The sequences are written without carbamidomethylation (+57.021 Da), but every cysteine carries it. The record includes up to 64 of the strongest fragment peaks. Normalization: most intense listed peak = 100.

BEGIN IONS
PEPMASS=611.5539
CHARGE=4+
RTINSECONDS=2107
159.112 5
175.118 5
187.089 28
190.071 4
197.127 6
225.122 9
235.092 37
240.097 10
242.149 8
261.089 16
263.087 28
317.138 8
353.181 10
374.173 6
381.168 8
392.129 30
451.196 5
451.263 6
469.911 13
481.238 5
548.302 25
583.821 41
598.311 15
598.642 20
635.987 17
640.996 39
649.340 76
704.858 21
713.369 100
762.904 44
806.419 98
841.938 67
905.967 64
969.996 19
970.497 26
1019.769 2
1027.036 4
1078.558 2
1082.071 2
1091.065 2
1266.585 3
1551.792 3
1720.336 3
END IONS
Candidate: MMEIQQASVQMAGHSRLEQIR
Estimated confidence: confident
Modified residues: none
Calculated monoisotopic mass: 2442.1930 Da
Bonds covered: 13 of 20
Species: Mycolicibacterium smegmatis
Order not shown by the fragments: G13-H14, S15-I20
Ions assigned:
y12²⁺ 713.369
y14²⁺ 806.419
y11²⁺ 649.340
y15²⁺ 841.938
y16²⁺ 905.967
y13²⁺ 762.904
y10²⁺ 583.821
a2 235.092
b3 392.129
b2 263.087
y17²⁺ M+1 970.497
y9²⁺ 548.302
y12-NH3²⁺ 704.858
y17²⁺ 969.996
int(ME) 261.089
int(IQ) 242.149
int(MEI) 374.173
y7²⁺ 451.263
y1 175.118
y19²⁺ 1091.065

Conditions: Biological source: Mycolicibacterium smegmatis. Experimental condition: material: cells; genotype: ApeB-FLAG; treatment: anhydrotetracycline induction; dose: 10 ng/mL anhydrotetracycline; time: stationary phase (24 h); medium: Middlebrook 7H9 with 0.2% glycerol and 0.05% Tween 80; extract: anti-FLAG immunoprecipitation eluate. Digest: trypsin. Measured on Orbitrap Fusion Lumos (HCD).